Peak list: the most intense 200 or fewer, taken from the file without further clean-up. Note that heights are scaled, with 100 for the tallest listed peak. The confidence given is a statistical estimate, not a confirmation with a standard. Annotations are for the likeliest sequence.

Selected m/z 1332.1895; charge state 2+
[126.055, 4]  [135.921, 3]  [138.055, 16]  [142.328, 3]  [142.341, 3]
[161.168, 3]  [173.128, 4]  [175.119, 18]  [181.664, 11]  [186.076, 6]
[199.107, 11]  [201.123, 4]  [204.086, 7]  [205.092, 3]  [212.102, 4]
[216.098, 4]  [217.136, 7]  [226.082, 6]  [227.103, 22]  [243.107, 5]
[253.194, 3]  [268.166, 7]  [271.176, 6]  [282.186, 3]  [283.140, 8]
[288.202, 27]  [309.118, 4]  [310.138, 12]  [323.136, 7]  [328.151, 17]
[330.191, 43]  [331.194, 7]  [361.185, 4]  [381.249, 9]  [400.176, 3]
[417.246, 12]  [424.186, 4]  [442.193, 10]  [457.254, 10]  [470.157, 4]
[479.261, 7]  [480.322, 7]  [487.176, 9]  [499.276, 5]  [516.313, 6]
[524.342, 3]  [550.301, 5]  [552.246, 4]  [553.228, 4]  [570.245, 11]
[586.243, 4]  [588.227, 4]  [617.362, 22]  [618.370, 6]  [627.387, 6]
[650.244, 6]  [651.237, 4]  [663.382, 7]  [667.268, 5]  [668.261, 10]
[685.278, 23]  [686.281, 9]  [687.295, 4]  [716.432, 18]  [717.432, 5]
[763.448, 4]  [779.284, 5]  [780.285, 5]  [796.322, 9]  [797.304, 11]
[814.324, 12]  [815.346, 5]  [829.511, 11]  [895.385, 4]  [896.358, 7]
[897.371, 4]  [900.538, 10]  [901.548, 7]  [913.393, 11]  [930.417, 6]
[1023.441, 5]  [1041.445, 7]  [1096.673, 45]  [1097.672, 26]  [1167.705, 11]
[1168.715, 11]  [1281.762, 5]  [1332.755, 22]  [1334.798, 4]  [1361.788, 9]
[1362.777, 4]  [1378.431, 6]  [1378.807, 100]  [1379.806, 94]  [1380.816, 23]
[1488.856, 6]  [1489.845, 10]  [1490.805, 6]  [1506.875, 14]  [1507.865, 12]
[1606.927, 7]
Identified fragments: 175.119 is y1 +R, 288.202 is y2 +I, 417.246 is y3 +E, 516.313 is y4 +V, 617.362 is y5 +T, 716.432 is y6 +V, 829.511 is y7 +L, 900.538 is y8 +A, 1096.673 is y10 +PV, 1167.705 is y11 +A, 1281.762 is y12 +N, 1378.807 is y13 +P, 1506.875 is y14 +Q, 271.176 is y2-NH3, 1361.788 is y13-NH3, 1488.856 is y14-H2O, 1489.845 is y14-NH3, 217.136 is a2, 268.166 is int. APV, 283.140 is int. PNA, 310.138 is int. PET-H2O, 328.151 is int. PET, 381.249 is int. PVAL, 442.193 is int. PETN, 479.261 is int. PNAPV, 480.322 is int. PVALV, 487.176 is int. NQDE, 550.301 is int. PNAPVA, 685.278 is int. PETNQD, 618.370 is y5 iso1, 686.281 is int. PETNQD iso1, 717.432 is y6 iso1, 901.548 is y8 iso1, 1097.672 is y10 iso1, 1168.715 is y11 iso1, 1379.806 is y13 iso1, 1380.816 is y13 iso2
Shortlist: {"MLPETNQDEVQPNAPVALVTVEIR": "99%"}
Modifications: none
Elemental formula: C115H191N31O39S
Calculated monoisotopic mass: 2662.3636 Da
Cleavages seen: 13 of 23
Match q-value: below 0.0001
Protein: Conserved protein (Rv0831c, O53842)
Position in protein: 1-24

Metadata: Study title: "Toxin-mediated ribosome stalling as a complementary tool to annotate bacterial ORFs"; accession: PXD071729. The biological source of the sample is Mycobacterium tuberculosis H37Rv. Proteolytic enzyme: trypsin. Measurements were performed with Orbitrap Eclipse as the instrument.